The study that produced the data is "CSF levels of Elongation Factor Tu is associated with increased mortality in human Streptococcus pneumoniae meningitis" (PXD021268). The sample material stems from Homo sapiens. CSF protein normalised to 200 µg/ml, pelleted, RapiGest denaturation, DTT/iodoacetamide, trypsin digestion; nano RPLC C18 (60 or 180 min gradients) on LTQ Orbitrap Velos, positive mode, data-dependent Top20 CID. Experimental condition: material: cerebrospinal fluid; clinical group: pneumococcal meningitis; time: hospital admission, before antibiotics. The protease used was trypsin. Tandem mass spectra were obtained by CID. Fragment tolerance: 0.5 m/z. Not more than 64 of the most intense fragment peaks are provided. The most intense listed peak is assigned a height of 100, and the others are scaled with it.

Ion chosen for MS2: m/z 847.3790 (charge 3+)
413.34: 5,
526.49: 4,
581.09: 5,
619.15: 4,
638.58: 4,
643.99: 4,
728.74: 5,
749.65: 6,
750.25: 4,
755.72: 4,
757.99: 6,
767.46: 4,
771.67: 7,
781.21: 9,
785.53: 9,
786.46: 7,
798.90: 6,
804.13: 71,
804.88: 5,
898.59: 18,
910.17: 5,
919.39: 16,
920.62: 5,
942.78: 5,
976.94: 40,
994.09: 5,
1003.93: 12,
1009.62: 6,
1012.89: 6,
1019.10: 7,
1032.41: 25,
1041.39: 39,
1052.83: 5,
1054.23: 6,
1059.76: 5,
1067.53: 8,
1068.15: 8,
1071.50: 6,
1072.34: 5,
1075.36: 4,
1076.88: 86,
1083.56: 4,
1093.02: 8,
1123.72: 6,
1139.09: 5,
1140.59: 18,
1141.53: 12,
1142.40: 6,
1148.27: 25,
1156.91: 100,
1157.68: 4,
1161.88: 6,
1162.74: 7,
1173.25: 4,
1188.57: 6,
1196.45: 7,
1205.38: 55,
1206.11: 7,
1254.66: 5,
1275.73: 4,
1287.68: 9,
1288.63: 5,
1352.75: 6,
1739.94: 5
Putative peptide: LDC(+57.02)RHENTSSSPIQYEFSLTR, 50%
Neutral mass: 2539.115 Da
Annotated peaks:
413.34: 5 unassigned,
526.49: 4 unassigned,
581.09: 5 unassigned,
619.15: 4 unassigned,
638.58: 4 unassigned,
643.99: 4 unassigned,
728.74: 5 unassigned,
749.65: 6 unassigned,
750.25: 4 unassigned,
755.72: 4 unassigned,
757.99: 6 y13^2+,
767.46: 4 unassigned,
771.67: 7 unassigned,
781.21: 9 unassigned,
785.53: 9 unassigned,
786.46: 7 unassigned,
798.90: 6 unassigned,
804.13: 71 unassigned,
804.88: 5 unassigned,
898.59: 18 y7-NH3,
910.17: 5 unassigned,
919.39: 16 unassigned,
920.62: 5 unassigned,
942.78: 5 unassigned,
976.94: 40 unassigned,
994.09: 5 unassigned,
1003.93: 12 unassigned,
1009.62: 6 unassigned,
1012.89: 6 unassigned,
1019.10: 7 unassigned,
1032.41: 25 unassigned,
1041.39: 39 unassigned,
1052.83: 5 unassigned,
1054.23: 6 unassigned,
1059.76: 5 unassigned,
1067.53: 8 unassigned,
1068.15: 8 unassigned,
1071.50: 6 unassigned,
1072.34: 5 unassigned,
1075.36: 4 unassigned,
1076.88: 86 y18^2+ or b18^2+,
1083.56: 4 unassigned,
1093.02: 8 unassigned,
1123.72: 6 unassigned,
1139.09: 5 unassigned,
1140.59: 18 unassigned,
1141.53: 12 unassigned,
1142.40: 6 unassigned,
1148.27: 25 unassigned,
1156.91: 100 y19^2+,
1157.68: 4 unassigned,
1161.88: 6 unassigned,
1162.74: 7 unassigned,
1173.25: 4 unassigned,
1188.57: 6 unassigned,
1196.45: 7 unassigned,
1205.38: 55 unassigned,
1206.11: 7 unassigned,
1254.66: 5 unassigned,
1275.73: 4 unassigned,
1287.68: 9 b11,
1288.63: 5 b11 iso1,
1352.75: 6 unassigned,
1739.94: 5 unassigned